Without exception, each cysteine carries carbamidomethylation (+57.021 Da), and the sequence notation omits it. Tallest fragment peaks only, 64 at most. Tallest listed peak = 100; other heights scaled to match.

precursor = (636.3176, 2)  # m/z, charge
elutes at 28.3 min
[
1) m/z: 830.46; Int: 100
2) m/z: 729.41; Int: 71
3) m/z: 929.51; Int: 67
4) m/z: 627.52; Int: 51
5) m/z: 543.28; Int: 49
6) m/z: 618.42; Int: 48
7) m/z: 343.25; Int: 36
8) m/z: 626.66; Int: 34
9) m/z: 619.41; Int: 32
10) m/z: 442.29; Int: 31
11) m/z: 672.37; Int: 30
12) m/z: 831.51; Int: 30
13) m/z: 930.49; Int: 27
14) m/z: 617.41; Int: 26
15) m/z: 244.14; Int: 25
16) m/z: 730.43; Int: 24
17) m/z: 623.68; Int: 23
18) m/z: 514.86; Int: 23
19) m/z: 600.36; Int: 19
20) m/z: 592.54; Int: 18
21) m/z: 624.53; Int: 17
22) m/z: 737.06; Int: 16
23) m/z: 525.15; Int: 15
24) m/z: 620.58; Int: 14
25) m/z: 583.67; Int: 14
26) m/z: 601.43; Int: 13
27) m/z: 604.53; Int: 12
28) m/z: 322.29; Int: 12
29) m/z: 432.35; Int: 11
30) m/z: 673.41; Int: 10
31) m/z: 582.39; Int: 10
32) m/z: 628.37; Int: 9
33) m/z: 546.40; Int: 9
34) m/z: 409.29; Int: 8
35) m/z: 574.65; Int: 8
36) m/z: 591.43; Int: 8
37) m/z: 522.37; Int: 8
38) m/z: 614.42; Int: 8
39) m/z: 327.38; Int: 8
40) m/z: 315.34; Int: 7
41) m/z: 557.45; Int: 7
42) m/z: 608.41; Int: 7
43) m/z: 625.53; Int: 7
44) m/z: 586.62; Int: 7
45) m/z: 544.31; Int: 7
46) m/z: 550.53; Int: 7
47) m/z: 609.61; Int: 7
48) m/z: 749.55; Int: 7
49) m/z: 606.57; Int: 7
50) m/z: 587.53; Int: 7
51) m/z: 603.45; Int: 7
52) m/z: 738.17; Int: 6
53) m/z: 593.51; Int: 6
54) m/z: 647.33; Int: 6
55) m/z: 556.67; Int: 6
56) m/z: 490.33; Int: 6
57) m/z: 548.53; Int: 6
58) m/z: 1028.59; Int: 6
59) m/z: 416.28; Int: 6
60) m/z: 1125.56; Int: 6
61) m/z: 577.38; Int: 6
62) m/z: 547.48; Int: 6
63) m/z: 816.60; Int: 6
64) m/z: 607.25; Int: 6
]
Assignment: DGAVVTGPNDAQK - very high, 99%
Molecular formula: C52H86N16O21 | Calculated mass: 1270.6153 Da | Observed mass: 1270.621 Da | Order not fixed by the main ion series: D1-G2, P8-Q12
Ions assigned:
[
1) m/z: 830.46; Int: 100 (y8)
2) m/z: 729.41; Int: 71 (y7)
3) m/z: 929.51; Int: 67 (y9)
4) m/z: 627.52; Int: 51 (precursor-H2O++)
5) m/z: 543.28; Int: 49 (b6)
6) m/z: 618.42; Int: 48 (n/a)
7) m/z: 343.25; Int: 36 (b4)
8) m/z: 626.66; Int: 34 (n/a)
9) m/z: 619.41; Int: 32 (n/a)
10) m/z: 442.29; Int: 31 (b5)
11) m/z: 672.37; Int: 30 (y6)
12) m/z: 831.51; Int: 30 (y8 iso1)
13) m/z: 930.49; Int: 27 (y9 iso1)
14) m/z: 617.41; Int: 26 (n/a)
15) m/z: 244.14; Int: 25 (b3)
16) m/z: 730.43; Int: 24 (y7 iso1)
17) m/z: 623.68; Int: 23 (n/a)
18) m/z: 514.86; Int: 23 (y10++)
19) m/z: 600.36; Int: 19 (b7)
20) m/z: 592.54; Int: 18 (n/a)
21) m/z: 624.53; Int: 17 (n/a)
22) m/z: 737.06; Int: 16 (n/a)
23) m/z: 525.15; Int: 15 (n/a)
24) m/z: 620.58; Int: 14 (n/a)
25) m/z: 583.67; Int: 14 (n/a)
26) m/z: 601.43; Int: 13 (n/a)
27) m/z: 604.53; Int: 12 (n/a)
28) m/z: 322.29; Int: 12 (n/a)
29) m/z: 432.35; Int: 11 (n/a)
30) m/z: 673.41; Int: 10 (y6 iso1)
31) m/z: 582.39; Int: 10 (b7-H2O)
32) m/z: 628.37; Int: 9 (n/a)
33) m/z: 546.40; Int: 9 (n/a)
34) m/z: 409.29; Int: 8 (n/a)
35) m/z: 574.65; Int: 8 (n/a)
36) m/z: 591.43; Int: 8 (n/a)
37) m/z: 522.37; Int: 8 (n/a)
38) m/z: 614.42; Int: 8 (n/a)
39) m/z: 327.38; Int: 8 (n/a)
40) m/z: 315.34; Int: 7 (a4)
41) m/z: 557.45; Int: 7 (n/a)
42) m/z: 608.41; Int: 7 (n/a)
43) m/z: 625.53; Int: 7 (n/a)
44) m/z: 586.62; Int: 7 (n/a)
45) m/z: 544.31; Int: 7 (b6 iso1)
46) m/z: 550.53; Int: 7 (y11++)
47) m/z: 609.61; Int: 7 (n/a)
48) m/z: 749.55; Int: 7 (n/a)
49) m/z: 606.57; Int: 7 (n/a)
50) m/z: 587.53; Int: 7 (n/a)
51) m/z: 603.45; Int: 7 (n/a)
52) m/z: 738.17; Int: 6 (n/a)
53) m/z: 593.51; Int: 6 (n/a)
54) m/z: 647.33; Int: 6 (n/a)
55) m/z: 556.67; Int: 6 (n/a)
56) m/z: 490.33; Int: 6 (n/a)
57) m/z: 548.53; Int: 6 (n/a)
58) m/z: 1028.59; Int: 6 (y10)
59) m/z: 416.28; Int: 6 (n/a)
60) m/z: 1125.56; Int: 6 (b12)
61) m/z: 577.38; Int: 6 (n/a)
62) m/z: 547.48; Int: 6 (n/a)
63) m/z: 816.60; Int: 6 (n/a)
64) m/z: 607.25; Int: 6 (n/a)
]

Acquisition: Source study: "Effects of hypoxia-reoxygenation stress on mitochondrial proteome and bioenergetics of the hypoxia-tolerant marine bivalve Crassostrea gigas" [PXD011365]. Sample organism: Magallana gigas. For digestion, trypsin was used. The data were collected using CID fragmentation. The fragment scans are low resolution (about ±0.5 m/z).